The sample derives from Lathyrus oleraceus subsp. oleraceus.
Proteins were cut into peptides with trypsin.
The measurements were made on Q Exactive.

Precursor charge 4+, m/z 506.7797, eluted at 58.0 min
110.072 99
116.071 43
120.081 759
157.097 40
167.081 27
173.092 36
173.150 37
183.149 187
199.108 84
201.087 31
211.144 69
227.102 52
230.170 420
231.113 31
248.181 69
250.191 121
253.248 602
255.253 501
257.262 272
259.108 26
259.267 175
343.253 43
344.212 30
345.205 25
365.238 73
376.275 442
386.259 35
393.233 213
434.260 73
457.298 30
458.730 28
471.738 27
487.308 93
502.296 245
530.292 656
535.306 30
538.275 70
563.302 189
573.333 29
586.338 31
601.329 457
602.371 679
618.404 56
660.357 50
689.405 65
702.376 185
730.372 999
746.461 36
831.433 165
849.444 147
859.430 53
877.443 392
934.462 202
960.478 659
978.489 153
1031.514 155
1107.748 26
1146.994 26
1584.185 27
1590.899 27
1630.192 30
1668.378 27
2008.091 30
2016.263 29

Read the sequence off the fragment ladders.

Neutral mass 2023.090 Da (precursor m/z 506.7797, 4+).

y series read C-terminus first; origin at water plus a proton (19.018):
y1 376.275: +357.257 = K(+229.16)
y3 602.371: +226.096 = a mass that would fit E + P
y4 689.405: +87.034 = S
Taking the last y ion from MH+ leaves 1334.69 = a gap of unknown composition

From a start of one proton (1.007), the b ions read from the N-terminal end:
b1 393.233: +392.226 = Y with the terminal +229.16
b2 530.292: +137.059 = H
b3 601.329: +71.037 = A
b4 730.372: +129.043 = E
b5 877.443: +147.071 = F
b6 978.489: +101.046 = T

Joining the ladders at b 978.489 and y 689.405: 357.21 = a gap of unknown composition

The steps fix [TMT6plex]-YHAEFT[357.21 Da]S[226.096 Da]K[TMT6plex], where a mass stands for residues that they leave open.

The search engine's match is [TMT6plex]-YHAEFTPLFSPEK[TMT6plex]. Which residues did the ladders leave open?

The gap of 357.21 is PLF, calculated 357.205.
The gap of 226.096 is PE, calculated 226.095.
Whole peptide: calculated 2023.082 Da, measured 2023.090.

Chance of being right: 0.99
Marked peaks: 376.28: y_1, 602.37: y_3, 689.41: y_4, 345.21: y_4²⁺, 393.23: b_1, 530.29: b_2, 601.33: b_3, 730.37: b_4, 877.44: b_5, 978.49: b_6, 538.28: b_7²⁺, 487.31: y_2-H2O, 859.43: b_5-H2O, 960.48: b_6-H2O, 365.24: a_1, 502.30: a_2, 573.33: a_3, 702.38: a_4, 849.44: a_5, 173.09: internal AE-CO, 183.15: internal PL-CO, 199.11: internal TP, 201.09: internal AE, 211.14: internal PL, 227.10: internal PE, 110.07: imm(H), 120.08: imm(F), 230.17: tag ion
Likely interfering peptide: [TMT6plex]-GFEPIQIK[TMT6plex]E/3 at m/z 506.97, with 434.26: b_2, 563.30: b_3, 618.40: y_3, 660.36: b_4, 746.46: y_4